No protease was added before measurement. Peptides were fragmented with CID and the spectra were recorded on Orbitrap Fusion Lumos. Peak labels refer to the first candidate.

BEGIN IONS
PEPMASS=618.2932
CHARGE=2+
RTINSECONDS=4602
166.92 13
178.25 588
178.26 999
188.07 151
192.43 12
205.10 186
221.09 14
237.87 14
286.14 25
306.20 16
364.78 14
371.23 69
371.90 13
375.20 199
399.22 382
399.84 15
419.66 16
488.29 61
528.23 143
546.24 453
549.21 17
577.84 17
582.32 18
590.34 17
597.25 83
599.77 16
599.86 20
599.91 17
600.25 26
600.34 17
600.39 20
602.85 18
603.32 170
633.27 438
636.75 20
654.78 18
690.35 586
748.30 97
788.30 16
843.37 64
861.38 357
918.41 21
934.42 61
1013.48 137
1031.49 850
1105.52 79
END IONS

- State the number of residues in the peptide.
  It contains 11 residues.

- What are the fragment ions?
  y(1) 205.10, internal DIG 286.14, y(3) 375.20, internal DIGI 399.22, y(4) 488.29, b(5)-H2O 528.23, b(5) 546.24, y(5) 603.32, b(6) 633.27, y(6) 690.35, b(7) 748.30, b(8)-H2O 843.37, b(8) 861.38, b(9) 918.41, y(8) 934.42, b(10)-H2O 1013.48, b(10) 1031.49

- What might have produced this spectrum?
  STIDESDIGIW, 99%

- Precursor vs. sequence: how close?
  The expected m/z is 618.2932, making the error +0.1 ppm.

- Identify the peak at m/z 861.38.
  m/z 861.38 is assigned as b(8), that is, the first 8 residues (STIDESDI), charge 1+.

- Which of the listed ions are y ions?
  y1, y3, y4, y5, y6 and y8.

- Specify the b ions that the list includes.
  b5, b6, b7, b8, b9 and b10.